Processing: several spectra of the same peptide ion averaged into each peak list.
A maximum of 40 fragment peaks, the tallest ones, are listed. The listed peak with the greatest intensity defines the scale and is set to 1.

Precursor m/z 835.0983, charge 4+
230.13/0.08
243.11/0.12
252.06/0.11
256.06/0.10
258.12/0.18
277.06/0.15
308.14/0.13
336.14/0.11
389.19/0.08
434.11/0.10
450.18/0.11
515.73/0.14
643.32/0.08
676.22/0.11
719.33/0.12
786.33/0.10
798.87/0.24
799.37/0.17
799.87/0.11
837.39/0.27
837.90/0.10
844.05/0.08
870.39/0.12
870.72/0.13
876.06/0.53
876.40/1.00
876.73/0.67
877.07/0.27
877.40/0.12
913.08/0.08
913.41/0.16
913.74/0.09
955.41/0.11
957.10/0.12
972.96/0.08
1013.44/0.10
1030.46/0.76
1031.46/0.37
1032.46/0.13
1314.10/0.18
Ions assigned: y9 at 876.40 | y11 at 1030.46 | y11 2+ at 515.73 | y17 2+ at 876.73 | b3 at 389.19 | y2-H2O at 243.11 | y27-H3PO4 3+ at 913.08 | y25 3+ or y26-H3PO4 3+ at 870.72 | y11-NH3 or y29-H3PO4 3+ at 1013.44 | y11 13C at 1031.46
Ranked matches: {"MAWNQPGNN(deam)GQDRDPWGS(ph)SKPGGNSEGNGNK": "40%", "MAWN(deam)QPGNNGQDRDPWGS(ph)SKPGGNSEGNGNK": "10%", "MAWNQPGN(deam)NGQDRDPWGS(ph)SKPGGNSEGNGNK": "5%"}
Too few site-determining ions to place the modification firmly.

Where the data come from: The origin of the sample is Escherichia coli. Fragmentation was done with HCD. Fragment masses are of low resolution, good to about 0.5 m/z.